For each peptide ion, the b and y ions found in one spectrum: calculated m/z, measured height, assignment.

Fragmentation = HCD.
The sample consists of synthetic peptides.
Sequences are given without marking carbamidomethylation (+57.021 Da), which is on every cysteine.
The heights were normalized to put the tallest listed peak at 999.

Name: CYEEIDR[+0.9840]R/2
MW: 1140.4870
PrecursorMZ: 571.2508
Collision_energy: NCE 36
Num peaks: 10
175.119 999 y1
324.101 440 b2
332.204 839 y2
447.231 270 y3
453.144 340 b3
560.315 260 y4
582.186 50 b4
689.358 310 y5
818.400 340 y6
981.464 50 y7

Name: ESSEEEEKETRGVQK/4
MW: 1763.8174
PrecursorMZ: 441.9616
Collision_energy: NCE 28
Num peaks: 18
147.113 180 y1
217.082 290 b2
344.709 410 y6²⁺
358.868 90 y9³⁺
401.882 60 y10³⁺
409.230 140 y7²⁺
444.897 320 y11³⁺
473.277 160 y8²⁺
487.911 230 y12³⁺
516.922 999 y13³⁺
537.799 190 y9²⁺
545.932 180 y14³⁺
602.320 250 y10²⁺
666.841 529 y11²⁺
688.410 20 y6
731.363 110 y12²⁺
774.879 20 y13²⁺
817.453 30 y7

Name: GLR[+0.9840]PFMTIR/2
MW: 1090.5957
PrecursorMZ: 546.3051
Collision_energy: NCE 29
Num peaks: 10
171.113 180 b2
175.119 10 y1
328.198 60 b3
382.710 240 y6²⁺
389.251 10 y3
461.252 60 y7²⁺
520.291 40 y4
667.360 40 y5
764.412 999 y6
921.497 30 y7

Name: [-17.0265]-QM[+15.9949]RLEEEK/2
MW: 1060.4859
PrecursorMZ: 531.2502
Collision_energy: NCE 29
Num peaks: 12
147.113 649 y1
276.155 899 y2
402.217 20 y6²⁺
405.198 170 y3
415.176 10 b3
528.260 130 b4
534.241 90 y4
647.325 60 y5
657.302 350 b5
786.345 999 b6
803.426 10 y6
915.388 659 b7

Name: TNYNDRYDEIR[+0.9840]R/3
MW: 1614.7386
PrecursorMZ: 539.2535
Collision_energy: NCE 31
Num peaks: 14
175.119 210 y1
216.098 300 b2
332.204 60 y2
379.161 10 b3
445.288 80 y3
504.765 120 y7²⁺
562.278 190 y8²⁺
574.331 120 y4
619.300 380 y9²⁺
689.358 50 y5
700.831 999 y10²⁺
757.853 280 y11²⁺
764.332 20 b6
852.421 20 y6